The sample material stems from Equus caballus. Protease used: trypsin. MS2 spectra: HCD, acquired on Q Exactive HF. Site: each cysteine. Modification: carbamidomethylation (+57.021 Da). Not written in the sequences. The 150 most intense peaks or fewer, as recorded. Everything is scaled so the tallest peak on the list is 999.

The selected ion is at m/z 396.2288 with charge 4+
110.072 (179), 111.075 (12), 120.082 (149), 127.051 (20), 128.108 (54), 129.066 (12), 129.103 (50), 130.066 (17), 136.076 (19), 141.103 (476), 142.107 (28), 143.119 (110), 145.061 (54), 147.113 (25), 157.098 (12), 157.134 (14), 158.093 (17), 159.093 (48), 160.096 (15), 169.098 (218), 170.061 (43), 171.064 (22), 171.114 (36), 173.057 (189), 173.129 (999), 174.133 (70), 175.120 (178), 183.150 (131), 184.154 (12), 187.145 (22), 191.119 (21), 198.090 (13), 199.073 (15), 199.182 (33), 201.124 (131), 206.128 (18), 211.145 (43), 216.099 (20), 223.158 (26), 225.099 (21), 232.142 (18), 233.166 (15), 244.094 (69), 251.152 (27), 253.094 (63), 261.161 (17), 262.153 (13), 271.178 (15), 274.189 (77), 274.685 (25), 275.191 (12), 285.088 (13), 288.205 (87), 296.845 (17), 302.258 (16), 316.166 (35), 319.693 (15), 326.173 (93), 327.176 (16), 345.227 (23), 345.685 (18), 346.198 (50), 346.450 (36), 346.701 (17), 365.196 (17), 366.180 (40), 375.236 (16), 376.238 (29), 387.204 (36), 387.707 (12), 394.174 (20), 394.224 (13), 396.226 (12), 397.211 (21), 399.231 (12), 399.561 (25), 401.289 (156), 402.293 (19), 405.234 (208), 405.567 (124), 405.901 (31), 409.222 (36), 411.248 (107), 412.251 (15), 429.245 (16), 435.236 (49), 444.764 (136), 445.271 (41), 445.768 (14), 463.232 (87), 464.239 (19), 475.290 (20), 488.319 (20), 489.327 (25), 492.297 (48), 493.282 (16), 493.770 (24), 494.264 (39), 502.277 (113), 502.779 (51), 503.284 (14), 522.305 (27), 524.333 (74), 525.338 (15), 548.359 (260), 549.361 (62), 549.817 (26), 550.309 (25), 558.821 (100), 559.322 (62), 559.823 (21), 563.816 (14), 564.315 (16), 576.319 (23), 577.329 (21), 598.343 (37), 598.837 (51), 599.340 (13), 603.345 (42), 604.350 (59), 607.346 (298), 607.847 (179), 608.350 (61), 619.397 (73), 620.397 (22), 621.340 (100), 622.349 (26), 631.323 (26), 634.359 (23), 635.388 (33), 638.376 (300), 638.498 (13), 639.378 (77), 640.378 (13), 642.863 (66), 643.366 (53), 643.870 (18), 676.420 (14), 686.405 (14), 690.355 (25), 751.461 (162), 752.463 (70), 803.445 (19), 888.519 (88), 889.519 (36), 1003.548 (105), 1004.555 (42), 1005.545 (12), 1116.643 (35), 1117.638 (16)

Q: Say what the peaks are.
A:
mz,ion
175.120,y_1 +R
274.189,y_2 +V
411.248,y_3 +H
206.128,y_3++
524.333,y_4 +L
638.376,y_5 +N
319.693,y_5++
751.461,y_6 +I
376.238,y_6++
888.519,y_7 +H
444.764,y_7++
296.845,y_7+++
1003.548,y_8 +D
502.277,y_8++
558.821,y_9++ +L
607.346,y_10++ +P
405.234,y_10+++
642.863,y_11++ +A
346.198,y_12++++ +P
201.124,b_2 +SL
158.093,y_1-NH3
394.224,y_3-NH3
549.817,y_9-H2O++
550.309,y_9-NH3++
598.343,y_10-H2O++
598.837,y_10-NH3++
577.329,b_11-H2O++
173.129,a_2
396.226,p++++
141.103,internal-PA-CO
169.098,internal-PA
183.150,internal-LP-CO
211.145,internal-LP
223.158,internal-HI-CO
225.099,internal-DH-CO
251.152,internal-HI
253.094,internal-DH
326.173,internal-PLD
365.196,internal-HIN
366.180,internal-LDH
397.211,internal-APLD
463.232,internal-PLDH
494.264,internal-PAPLD
576.319,internal-PLDHI
631.323,internal-PAPLDH
110.072,immonium H
111.075,immonium H 13C
142.107,internal-PA-CO 13C
174.133,a_2 13C
184.154,internal-LP-CO 13C
275.191,y_2 13C
327.176,internal-PLD 13C
346.450,y_12++++ 13C
346.701,y_12++++ 13C2
405.567,y_10+++ 13C
405.901,y_10+++ 13C2
412.251,y_3 13C
464.239,internal-PLDH 13C
502.779,y_8++ 13C
503.284,y_8++ 13C2
525.338,y_4 13C
559.322,y_9++ 13C
559.823,y_9++ 13C2
599.340,y_10-NH3++ 13C
607.847,y_10++ 13C
608.350,y_10++ 13C2
639.378,y_5 13C
640.378,y_5 13C2
643.366,y_11++ 13C
643.870,y_11++ 13C2
752.463,y_6 13C
889.519,y_7 13C
1004.555,y_8 13C

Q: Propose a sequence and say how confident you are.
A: SLPAPLDHINLHVR
How sure: very strong